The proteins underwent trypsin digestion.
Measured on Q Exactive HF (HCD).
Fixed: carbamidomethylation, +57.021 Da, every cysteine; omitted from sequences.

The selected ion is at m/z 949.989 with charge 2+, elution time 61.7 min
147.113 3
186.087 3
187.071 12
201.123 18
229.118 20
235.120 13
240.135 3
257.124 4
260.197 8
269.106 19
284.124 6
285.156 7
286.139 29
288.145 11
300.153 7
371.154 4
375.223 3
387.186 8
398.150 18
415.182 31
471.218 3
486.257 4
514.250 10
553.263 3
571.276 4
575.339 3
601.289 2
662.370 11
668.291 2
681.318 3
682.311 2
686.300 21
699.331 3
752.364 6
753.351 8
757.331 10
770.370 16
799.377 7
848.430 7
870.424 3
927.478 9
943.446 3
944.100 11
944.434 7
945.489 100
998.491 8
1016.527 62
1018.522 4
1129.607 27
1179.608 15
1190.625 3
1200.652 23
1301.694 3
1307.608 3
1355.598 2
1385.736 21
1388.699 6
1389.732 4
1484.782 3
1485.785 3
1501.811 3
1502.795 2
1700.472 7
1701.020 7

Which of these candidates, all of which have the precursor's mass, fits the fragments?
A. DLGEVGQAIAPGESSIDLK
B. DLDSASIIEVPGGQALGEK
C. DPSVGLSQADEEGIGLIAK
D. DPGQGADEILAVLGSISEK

A, which is DLGEVGQAIAPGESSIDLK. Looking at matched b and y ions, we get 19 for A, 2 for B, 1 for C and 2 for D.

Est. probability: 99%
Fragment ions: 945.49 -> y9, 1016.53 -> y10, 415.18 -> b4, 286.14 -> b3, 1129.61 -> y11, 1200.65 -> y12, 1385.74 -> y14, 229.12 -> b2, 201.12 -> a2, 770.37 -> b8, 187.07 -> GE internal, 662.37 -> y6, 514.25 -> b5, 927.48 -> y9-18, 387.19 -> a4, 260.20 -> y2, 300.15 -> LGE internal, 285.16 -> VGQ internal, 848.43 -> y8, 284.12 -> PGE internal, 752.36 -> b8-18, 571.28 -> b6, 257.12 -> GQA internal, 486.26 -> a5, 371.15 -> PGES internal, 186.09 -> GQ internal, 553.26 -> b6-18, 1485.79 -> y15 M+1, 1307.61 -> b14-17, 1484.78 -> y15, 147.11 -> y1, 681.32 -> b7-18, 375.22 -> y3, 575.34 -> y5, 699.33 -> b7